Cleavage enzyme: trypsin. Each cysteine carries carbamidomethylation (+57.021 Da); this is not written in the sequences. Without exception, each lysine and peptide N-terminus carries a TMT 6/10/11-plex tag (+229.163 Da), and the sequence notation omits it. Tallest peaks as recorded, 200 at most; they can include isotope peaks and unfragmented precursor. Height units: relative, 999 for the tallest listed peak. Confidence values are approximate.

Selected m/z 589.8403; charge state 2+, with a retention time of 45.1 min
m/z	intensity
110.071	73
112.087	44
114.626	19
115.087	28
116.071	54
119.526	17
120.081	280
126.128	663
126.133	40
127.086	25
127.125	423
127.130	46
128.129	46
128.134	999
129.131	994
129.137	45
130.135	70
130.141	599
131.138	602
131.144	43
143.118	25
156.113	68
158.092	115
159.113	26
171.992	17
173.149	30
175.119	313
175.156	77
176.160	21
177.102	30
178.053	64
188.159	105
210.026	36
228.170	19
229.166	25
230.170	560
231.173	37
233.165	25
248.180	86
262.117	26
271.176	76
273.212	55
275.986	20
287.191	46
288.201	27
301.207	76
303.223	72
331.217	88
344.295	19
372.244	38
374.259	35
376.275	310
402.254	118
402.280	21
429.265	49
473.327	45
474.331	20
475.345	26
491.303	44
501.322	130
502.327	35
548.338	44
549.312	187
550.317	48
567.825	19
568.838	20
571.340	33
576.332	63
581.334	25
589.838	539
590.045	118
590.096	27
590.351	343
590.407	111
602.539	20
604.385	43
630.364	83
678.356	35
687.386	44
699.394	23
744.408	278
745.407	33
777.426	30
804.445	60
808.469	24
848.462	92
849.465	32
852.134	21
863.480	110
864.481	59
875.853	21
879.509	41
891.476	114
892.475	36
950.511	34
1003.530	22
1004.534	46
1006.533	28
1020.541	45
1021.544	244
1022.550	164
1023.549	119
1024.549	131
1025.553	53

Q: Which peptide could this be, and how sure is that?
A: TAVEGGFLR
Match confidence: 99%
Not ruled out: none

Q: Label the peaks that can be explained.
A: [(112.087, "imm R-NH3"), (120.081, "imm F"), (126.128, "reporter"), (126.133, "reporter"), (127.125, "reporter"), (127.130, "reporter"), (128.129, "reporter"), (128.134, "reporter"), (129.131, "reporter"), (129.137, "reporter"), (130.135, "reporter"), (130.141, "reporter"), (131.138, "reporter"), (131.144, "reporter"), (158.092, "y1-NH3"), (175.119, "y1"), (230.170, "whole tag"), (231.173, "whole tag isotope"), (262.117, "int(GGF)"), (271.176, "y2-NH3"), (288.201, "y2"), (303.223, "a1"), (331.217, "b1"), (374.259, "a2"), (402.254, "b2"), (473.327, "a3"), (474.331, "a3 isotope"), (501.322, "b3"), (502.327, "b3 isotope"), (549.312, "y5"), (550.317, "y5 isotope"), (589.838, "parent(2+)"), (630.364, "b4"), (678.356, "y6"), (687.386, "b5"), (744.408, "b6"), (745.407, "b6 isotope"), (777.426, "y7"), (848.462, "y8"), (849.465, "y8 isotope"), (863.480, "a7"), (864.481, "a7 isotope"), (891.476, "b7"), (892.475, "b7 isotope")]

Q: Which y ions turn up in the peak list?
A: y1, y2, y5, y6, y7 and y8.

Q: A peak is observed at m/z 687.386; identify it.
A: m/z 687.386, ion b5, the first 5 residues (TAVEG), charge 1+.

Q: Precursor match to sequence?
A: The calculated value is m/z 589.8402, and the resulting error is +0.2 ppm.

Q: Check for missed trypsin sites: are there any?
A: Zero missed sites.